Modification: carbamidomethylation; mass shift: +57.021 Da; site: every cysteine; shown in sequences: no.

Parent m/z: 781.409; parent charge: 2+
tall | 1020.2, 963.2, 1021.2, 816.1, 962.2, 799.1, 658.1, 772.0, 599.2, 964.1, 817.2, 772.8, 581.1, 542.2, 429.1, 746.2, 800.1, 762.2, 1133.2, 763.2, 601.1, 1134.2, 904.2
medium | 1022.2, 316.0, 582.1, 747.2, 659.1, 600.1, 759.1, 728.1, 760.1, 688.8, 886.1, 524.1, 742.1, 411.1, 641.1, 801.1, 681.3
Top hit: SLDIIGFGTGPDLEK
Confidence: 0.99
Theoretical neutral mass: 1560.8035 Da
Bonds covered: 9 of 14
Measured neutral mass: 1560.803 Da
Residues the ladder does not order: S1-L2, P11-K15
Identified fragments:
- b3, 316.0
- b4-H2O, 411.1
- b4, 429.1
- b5-H2O, 524.1
- b5, 542.2
- b6-H2O, 581.1
- b6, 599.2
- b6 M+1, 600.1
- y5, 601.1
- y6-NH3, 641.1
- y6, 658.1
- y6 M+1, 659.1
- y13++, 681.3
- b7-H2O, 728.1
- y7-NH3, 742.1
- b7, 746.2
- b7 M+1, 747.2
- y7, 759.1
- parent-H2O++, 772.0
- y8, 816.1
- y8 M+1, 817.2
- b9, 904.2
- y9, 963.2
- y9 M+1, 964.1
- y10, 1020.2
- y10 M+1, 1021.2
- y11, 1133.2
- y11 M+1, 1134.2

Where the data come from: The digest was prepared with trypsin. Spectra were acquired by CID fragmentation. Low-resolution MS/MS; allow 0.5 m/z on fragment masses.